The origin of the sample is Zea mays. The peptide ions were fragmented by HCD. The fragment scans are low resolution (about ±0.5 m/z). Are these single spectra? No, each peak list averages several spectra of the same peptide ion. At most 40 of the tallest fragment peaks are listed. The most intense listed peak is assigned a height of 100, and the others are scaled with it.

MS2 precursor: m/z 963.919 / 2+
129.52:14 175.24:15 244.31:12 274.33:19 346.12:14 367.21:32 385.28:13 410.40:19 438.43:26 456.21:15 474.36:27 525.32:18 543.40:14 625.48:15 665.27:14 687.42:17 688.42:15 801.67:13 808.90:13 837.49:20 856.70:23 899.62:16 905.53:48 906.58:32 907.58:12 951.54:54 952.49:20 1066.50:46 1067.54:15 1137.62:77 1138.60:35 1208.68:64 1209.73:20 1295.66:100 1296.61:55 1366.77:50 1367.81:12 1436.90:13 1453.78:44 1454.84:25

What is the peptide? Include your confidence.
EEGSASASAADNSFEAEVR, probability 0.99

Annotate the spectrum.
{"175.24": "y1", "274.33": "y2", "385.28": "b4-18 or y3-18", "456.21": "b5-18", "474.36": "y4 or b5", "543.40": "b6-18", "837.49": "y7", "899.62": "y18^2", "951.54": "y8", "952.49": "y8+i", "1066.50": "y9", "1067.54": "y9+i", "1137.62": "y10", "1138.60": "y10+i", "1208.68": "y11", "1209.73": "y11+i", "1295.66": "y12", "1296.61": "y12+i", "1366.77": "y13", "1367.81": "y13+i", "1453.78": "y14", "1454.84": "y14+i"}

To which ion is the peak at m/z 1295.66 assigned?
m/z 1295.66, ion y12, the last 12 residues (SAADNSFEAEVR), charge 1+.

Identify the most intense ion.
m/z 1295.66 represents y12, namely the last 12 residues (SAADNSFEAEVR), charge 1+.

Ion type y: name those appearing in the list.
y1, y2, y7, y8, y9, y10, y11, y12, y13, y14 and y18.